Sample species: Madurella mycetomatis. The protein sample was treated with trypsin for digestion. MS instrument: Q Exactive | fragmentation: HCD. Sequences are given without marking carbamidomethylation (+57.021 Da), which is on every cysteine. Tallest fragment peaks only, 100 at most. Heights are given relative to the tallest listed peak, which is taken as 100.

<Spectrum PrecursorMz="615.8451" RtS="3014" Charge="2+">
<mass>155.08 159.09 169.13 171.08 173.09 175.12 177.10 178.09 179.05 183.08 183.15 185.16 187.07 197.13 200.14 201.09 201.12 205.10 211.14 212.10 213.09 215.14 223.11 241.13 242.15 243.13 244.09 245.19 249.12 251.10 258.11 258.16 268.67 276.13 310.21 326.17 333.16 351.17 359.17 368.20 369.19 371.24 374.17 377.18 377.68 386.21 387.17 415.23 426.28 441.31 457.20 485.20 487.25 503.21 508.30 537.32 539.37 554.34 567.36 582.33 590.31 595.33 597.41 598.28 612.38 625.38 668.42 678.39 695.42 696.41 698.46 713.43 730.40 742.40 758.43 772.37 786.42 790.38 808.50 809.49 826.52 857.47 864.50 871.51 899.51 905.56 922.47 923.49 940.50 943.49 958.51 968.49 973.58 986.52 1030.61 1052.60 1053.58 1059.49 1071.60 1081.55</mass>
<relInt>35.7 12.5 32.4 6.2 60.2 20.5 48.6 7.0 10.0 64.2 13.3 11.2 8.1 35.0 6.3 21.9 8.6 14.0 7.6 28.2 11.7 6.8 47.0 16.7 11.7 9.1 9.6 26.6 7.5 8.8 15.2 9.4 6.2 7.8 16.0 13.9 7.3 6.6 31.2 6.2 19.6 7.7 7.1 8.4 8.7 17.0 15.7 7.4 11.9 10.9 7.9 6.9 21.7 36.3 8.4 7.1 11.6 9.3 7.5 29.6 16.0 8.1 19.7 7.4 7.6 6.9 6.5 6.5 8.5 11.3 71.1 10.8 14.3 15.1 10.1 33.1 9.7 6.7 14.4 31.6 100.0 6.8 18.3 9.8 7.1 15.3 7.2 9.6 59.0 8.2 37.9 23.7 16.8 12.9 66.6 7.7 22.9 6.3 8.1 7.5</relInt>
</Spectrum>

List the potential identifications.
1) EAGFQTRPVLL (near certain)

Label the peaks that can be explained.
245.19: y2 | 441.31: y4 | 597.41: y5 | 698.46: y6 | 826.52: y7 | 973.58: y8 | 1030.61: y9 | 201.09: b2 | 258.11: b3 | 790.38: b7 | 808.50: y7-18 | 809.49: y7-17 | 183.08: b2-18 | 387.17: b4-18 | 772.37: b7-18 | 968.49: b9-18 | 173.09: a2 | 276.13: int(AGF) | 310.21: int(PVL) | 333.16: int(GFQ) | 359.17: int(FQT-18) | 368.20: int(QTR-18) | 377.18: int(FQT) | 386.21: int(QTR)

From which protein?
5-methyltetrahydropteroyltriglutamate--homocysteine S-methyltransferase (MMYC01_210175, A0A175VRB1), residues 151 to 161.

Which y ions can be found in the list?
y2, y4, y5, y6, y7, y8 and y9.

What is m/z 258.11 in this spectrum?
The peak at m/z 258.11 belongs to b3, i.e. the first 3 residues (EAG), charge 1+.